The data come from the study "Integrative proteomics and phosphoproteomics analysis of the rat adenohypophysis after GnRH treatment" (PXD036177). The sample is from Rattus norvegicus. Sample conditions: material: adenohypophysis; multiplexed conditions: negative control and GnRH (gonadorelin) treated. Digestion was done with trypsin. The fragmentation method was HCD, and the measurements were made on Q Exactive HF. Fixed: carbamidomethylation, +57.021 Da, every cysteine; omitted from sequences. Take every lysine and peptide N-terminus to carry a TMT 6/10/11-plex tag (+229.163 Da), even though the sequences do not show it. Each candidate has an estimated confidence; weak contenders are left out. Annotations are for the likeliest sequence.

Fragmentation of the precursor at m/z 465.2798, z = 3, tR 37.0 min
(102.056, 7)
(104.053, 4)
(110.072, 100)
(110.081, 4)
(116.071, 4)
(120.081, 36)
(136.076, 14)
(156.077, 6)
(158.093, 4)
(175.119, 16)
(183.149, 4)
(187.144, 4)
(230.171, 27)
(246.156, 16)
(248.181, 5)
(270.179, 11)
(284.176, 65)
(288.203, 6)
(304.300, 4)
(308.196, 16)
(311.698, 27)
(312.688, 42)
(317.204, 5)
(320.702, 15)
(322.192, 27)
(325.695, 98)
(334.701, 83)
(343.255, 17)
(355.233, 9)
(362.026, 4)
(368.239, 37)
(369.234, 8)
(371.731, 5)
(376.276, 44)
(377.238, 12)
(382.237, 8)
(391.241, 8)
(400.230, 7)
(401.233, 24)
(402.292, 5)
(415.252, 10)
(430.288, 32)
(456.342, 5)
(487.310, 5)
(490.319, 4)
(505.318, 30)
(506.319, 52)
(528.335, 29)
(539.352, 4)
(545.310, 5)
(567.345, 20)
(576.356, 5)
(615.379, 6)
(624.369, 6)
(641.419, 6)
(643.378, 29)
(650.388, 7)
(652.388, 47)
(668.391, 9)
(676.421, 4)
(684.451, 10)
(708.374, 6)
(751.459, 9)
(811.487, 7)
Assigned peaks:
m/z 376.276: y1 +K
m/z 505.318: y2 +E
m/z 652.388: y3 +F
m/z 751.459: y4 +V
m/z 343.255: b1 +L
m/z 506.319: b2 +Y
m/z 643.378: b3 +H
m/z 322.192: b3++
m/z 371.731: b4++ +V
m/z 487.310: y2-H2O
m/z 615.379: a3
m/z 102.056: E immonium
m/z 110.072: H immonium
m/z 120.081: F immonium
m/z 136.076: Y immonium
m/z 230.171: cleaved tag
First choice: LYHVFEK 99%
PTMs: only the fixed ones
Elemental formula: C62[13C]8H106N12[15N]2O15
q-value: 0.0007
Order not shown by the fragments: none